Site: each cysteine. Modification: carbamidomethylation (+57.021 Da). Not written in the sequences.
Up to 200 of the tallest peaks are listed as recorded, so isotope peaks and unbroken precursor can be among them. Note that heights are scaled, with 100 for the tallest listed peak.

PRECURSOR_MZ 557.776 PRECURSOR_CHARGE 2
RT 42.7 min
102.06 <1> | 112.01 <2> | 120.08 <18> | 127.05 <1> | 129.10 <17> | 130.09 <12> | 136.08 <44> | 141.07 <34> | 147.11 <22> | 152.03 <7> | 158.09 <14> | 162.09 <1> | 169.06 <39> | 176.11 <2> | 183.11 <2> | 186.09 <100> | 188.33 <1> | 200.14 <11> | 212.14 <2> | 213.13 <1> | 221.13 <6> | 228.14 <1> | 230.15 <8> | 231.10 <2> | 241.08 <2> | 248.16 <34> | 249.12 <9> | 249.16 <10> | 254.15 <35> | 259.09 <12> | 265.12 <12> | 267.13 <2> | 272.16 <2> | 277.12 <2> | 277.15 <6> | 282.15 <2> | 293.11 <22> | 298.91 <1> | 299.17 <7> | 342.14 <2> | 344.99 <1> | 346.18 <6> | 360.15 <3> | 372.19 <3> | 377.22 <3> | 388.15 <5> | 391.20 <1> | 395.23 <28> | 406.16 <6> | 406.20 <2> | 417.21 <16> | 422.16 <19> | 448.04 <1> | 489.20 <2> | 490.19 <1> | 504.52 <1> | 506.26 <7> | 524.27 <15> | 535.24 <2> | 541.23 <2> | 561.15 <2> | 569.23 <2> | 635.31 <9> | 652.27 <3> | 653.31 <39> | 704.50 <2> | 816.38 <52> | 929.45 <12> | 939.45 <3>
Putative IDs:
  ANLYEEFTK, confident, 99%
Monoisotopic mass: 1113.5342 Da
Intensity explained: 79%
Cleavages seen: 7 of 8
Source protein: Fructose-bisphosphate aldolase class 1 (fda, S5ZL84)
Measured neutral mass: 1113.537 Da
Order not fixed by the main ion series: A1-N2
Fragment matches: [(102.06, "imm. E"), (120.08, "imm. F"), (129.10, "y1-18"), (130.09, "y1-17"), (136.08, "imm. Y"), (147.11, "y1"), (158.09, "a2"), (169.06, "b2-17"), (186.09, "b2"), (200.14, "internal NL-28"), (221.13, "internal FT-28"), (228.14, "internal NL"), (230.15, "y2-18"), (231.10, "internal EE-28"), (241.08, "internal EE-18"), (248.16, "y2"), (249.12, "internal FT"), (249.16, "internal LY-28"), (259.09, "internal EE"), (265.12, "internal YE-28"), (277.12, "internal EF"), (277.15, "internal LY"), (282.15, "b3-17"), (293.11, "internal YE"), (299.17, "b3"), (377.22, "y3-18"), (388.15, "internal EEF-18"), (391.20, "internal NLY"), (395.23, "y3"), (406.16, "internal EEF"), (422.16, "internal YEE"), (506.26, "y4-18"), (524.27, "y4"), (535.24, "internal LYEE"), (569.23, "internal YEEF"), (635.31, "y5-18"), (653.31, "y5"), (816.38, "y6")]

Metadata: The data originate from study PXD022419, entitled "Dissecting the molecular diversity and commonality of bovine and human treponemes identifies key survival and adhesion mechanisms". Recorded for this sample: organism: Treponema pedis; material: cell pellet. For digestion, trypsin was used. Measured on Q Exactive.